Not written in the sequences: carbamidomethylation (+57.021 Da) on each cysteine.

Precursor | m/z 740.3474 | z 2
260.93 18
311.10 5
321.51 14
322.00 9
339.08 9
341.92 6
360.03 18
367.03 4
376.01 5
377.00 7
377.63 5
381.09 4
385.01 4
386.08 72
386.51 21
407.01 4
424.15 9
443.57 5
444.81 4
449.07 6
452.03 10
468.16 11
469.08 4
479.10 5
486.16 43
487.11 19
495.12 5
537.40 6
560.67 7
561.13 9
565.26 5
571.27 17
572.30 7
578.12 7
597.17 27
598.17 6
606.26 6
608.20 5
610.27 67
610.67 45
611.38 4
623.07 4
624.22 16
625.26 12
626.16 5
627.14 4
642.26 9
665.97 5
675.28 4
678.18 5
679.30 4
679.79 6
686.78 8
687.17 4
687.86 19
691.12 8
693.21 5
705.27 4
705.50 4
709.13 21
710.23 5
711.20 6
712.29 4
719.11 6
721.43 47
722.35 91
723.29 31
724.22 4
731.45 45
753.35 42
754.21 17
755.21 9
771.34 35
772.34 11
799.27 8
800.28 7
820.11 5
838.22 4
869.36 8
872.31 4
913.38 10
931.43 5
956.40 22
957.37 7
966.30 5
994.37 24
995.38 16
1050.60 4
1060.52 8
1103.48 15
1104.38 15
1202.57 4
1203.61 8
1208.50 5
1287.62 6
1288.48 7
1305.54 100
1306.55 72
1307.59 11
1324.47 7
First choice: MEVFSDERPVDR
Probability correct: 0.99
Elemental formula: C62H98N18O22S
Error: -1.4 ppm
Bonds covered: 6 of 11
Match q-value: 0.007
Neutral mass: 1478.680 Da
Ion assignments: 260.93 is b2 | 360.03 is b3 | 386.08 is y6^2 | 468.16 is y4-H2O | 479.10 is a4 | 486.16 is y4 | 487.11 is y4+i | 561.13 is y9^2 | 610.27 is y10^2 | 624.22 is y5-H2O | 642.26 is y5 | 691.12 is b6-H2O | 709.13 is b6 | 710.23 is b6+i | 731.45 is precursor-H2O^2 | 771.34 is y6 | 772.34 is y6+i | 838.22 is b7 | 869.36 is y7-NH3 | 956.40 is y8-NH3 | 957.37 is y8-NH3+i | 966.30 is a8 | 994.37 is b8 | 995.38 is b8+i | 1103.48 is y9-NH3 | 1202.57 is y10-NH3 | 1288.48 is b11-NH3 | 1305.54 is b11 | 1306.55 is b11+i

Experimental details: The material is from Rhizobium cf. leguminosarum. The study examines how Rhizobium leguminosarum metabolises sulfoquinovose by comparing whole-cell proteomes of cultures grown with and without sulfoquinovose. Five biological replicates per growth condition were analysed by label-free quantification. Sample details: material: whole cell lysate; treatment: sulfoquinovose. Digestion was done with trypsin. The peptide ions were fragmented by CID; the mass spectrometer was LTQ Orbitrap Elite. Fragment tolerance: 0.5 m/z.